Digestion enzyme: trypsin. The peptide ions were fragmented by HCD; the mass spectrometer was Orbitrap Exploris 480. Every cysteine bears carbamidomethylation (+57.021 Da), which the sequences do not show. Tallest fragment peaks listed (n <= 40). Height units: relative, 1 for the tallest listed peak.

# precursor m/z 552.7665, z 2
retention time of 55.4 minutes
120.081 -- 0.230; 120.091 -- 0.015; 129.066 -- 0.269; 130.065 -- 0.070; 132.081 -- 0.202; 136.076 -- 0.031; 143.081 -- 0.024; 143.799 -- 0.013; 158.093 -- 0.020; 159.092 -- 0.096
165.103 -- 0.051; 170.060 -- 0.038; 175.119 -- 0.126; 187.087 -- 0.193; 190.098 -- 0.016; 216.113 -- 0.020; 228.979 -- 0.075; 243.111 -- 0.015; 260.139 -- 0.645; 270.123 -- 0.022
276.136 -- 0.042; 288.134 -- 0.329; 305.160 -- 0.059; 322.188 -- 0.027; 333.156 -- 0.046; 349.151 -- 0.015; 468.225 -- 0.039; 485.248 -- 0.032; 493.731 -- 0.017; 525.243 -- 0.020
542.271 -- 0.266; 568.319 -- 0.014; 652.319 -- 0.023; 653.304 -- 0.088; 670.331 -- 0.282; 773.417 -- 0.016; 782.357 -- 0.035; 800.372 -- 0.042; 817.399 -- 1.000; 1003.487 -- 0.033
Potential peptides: {"TWFQGYFR": "99%"}
Mods: none
Calculated mass: 1103.5189 Da
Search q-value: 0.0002
Precursor neutral mass: 1103.518 Da
Order not shown by the fragments: none
Ion assignments: [(175.12, "y(1)"), (322.19, "y(2)"), (485.25, "y(3)"), (542.27, "y(4)"), (670.33, "y(5)"), (817.40, "y(6)"), (1003.49, "y(7)"), (288.13, "b(2)"), (158.09, "y(1)-NH3"), (305.16, "y(2)-NH3"), (468.23, "y(3)-NH3"), (525.24, "y(4)-NH3"), (653.30, "y(5)-NH3"), (800.37, "y(6)-NH3"), (493.73, "y(7)-NH3(2+)"), (270.12, "b(2)-H2O"), (260.14, "a(2)"), (276.14, "internal FQ"), (333.16, "internal FQG"), (349.15, "internal QGY"), (120.08, "Imm-F"), (136.08, "Imm-Y"), (159.09, "Imm-W")]